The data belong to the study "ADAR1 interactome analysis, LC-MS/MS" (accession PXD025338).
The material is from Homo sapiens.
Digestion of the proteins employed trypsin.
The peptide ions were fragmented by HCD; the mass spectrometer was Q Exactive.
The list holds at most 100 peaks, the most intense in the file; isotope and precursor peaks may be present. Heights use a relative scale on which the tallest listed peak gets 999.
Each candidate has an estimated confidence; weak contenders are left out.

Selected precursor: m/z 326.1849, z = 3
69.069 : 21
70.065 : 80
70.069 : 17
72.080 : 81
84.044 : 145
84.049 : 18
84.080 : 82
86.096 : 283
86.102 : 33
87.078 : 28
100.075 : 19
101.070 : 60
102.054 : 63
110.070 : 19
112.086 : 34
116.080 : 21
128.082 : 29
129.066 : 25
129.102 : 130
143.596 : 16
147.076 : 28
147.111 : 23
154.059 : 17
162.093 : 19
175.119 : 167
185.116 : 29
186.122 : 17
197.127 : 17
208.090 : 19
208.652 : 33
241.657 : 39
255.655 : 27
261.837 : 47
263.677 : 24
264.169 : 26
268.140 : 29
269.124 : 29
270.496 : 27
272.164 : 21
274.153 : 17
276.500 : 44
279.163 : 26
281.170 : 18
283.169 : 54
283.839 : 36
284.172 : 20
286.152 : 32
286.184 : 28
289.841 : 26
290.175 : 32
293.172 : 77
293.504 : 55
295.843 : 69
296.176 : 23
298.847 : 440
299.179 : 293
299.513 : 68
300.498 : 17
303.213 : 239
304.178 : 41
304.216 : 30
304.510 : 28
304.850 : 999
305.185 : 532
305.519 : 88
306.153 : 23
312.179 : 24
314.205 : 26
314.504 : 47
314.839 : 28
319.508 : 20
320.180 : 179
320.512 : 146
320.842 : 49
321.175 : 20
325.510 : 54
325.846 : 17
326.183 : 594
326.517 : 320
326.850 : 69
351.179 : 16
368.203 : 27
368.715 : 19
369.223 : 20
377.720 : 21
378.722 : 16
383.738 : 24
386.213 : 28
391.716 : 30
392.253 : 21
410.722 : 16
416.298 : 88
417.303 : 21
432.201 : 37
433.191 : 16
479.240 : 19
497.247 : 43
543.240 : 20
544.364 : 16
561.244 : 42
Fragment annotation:
y1 +R	175.119
y2 +K	303.213
y3 +I	416.298
y3^2	208.652
y6^3 +RM(ox)Q	283.169
b2 +ER	286.152
b4 +M(ox)Q	561.244
y2-17	286.184
y2-17^2	143.596
y4-17^2	264.169
b2-18	268.140
b2-17	269.124
b3-18^2	208.090
b4-64	497.247
a1	102.054
precursor-64^3	304.850
precursor-18^3	320.180
precursor^3	326.183
int(RM(ox)Q)	432.201
imm(E-18)	84.044
imm(K-17)	84.080
imm(L/I)	86.096
imm(Q)	101.070
imm(R-17)	112.086
y2 isotope	304.216
precursor-64^3 isotope	305.185
precursor-64^3 2nd isotope	305.519
precursor-18^3 isotope	320.512
precursor^3 isotope	326.517
precursor^3 2nd isotope	326.850
y3 isotope	417.303
Potential peptides:
1. ERM(ox)QIKR | near certain, 98%
Modifications: oxidation on M3 | Precursor error: +4.6 ppm | Matched intensity: 62% | Bond coverage: 5 of 6 | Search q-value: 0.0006 | Protein match: Double-stranded RNA-specific adenosine deaminase (ADAR, P55265) | Species: Homo sapiens | Precursor neutral mass: 975.533 Da